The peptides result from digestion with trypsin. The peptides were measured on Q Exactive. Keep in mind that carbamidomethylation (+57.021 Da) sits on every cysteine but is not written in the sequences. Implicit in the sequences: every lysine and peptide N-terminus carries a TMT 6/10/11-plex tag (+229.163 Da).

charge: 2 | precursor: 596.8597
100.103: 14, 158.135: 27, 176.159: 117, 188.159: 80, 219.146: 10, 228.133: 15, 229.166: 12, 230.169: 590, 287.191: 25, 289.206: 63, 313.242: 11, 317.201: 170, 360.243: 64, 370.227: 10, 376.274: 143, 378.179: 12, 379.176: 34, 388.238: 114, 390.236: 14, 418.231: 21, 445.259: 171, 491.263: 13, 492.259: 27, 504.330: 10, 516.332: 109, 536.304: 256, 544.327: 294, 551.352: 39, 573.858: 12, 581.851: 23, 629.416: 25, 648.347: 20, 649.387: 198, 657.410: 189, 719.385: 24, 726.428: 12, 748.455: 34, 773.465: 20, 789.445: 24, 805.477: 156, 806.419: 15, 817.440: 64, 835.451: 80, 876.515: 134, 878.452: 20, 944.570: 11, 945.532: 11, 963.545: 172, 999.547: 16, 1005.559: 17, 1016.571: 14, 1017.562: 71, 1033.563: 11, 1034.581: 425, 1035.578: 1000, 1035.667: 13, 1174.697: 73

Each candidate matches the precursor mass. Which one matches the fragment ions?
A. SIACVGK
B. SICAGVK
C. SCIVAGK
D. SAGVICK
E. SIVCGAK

Answer: D
b and y ions matched in the spectrum: 4 for A, 4 for B, 5 for C, 12 for D and 5 for E.

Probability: 99%
Annotated peaks: tag ion 230.169 | b4 544.327 | y2 536.304 | y3 649.387 | b5 657.410 | b3 445.259 | b1 317.201 | y5 805.477 | y1 376.274 | y6 876.515 | b2 388.238 | a4 516.332 | b6 817.440 | a2 360.243 | a1 289.206 | y4 748.455 | a5 629.416 | a6 789.445 | internal AGV 228.133 | b2-H2O 370.227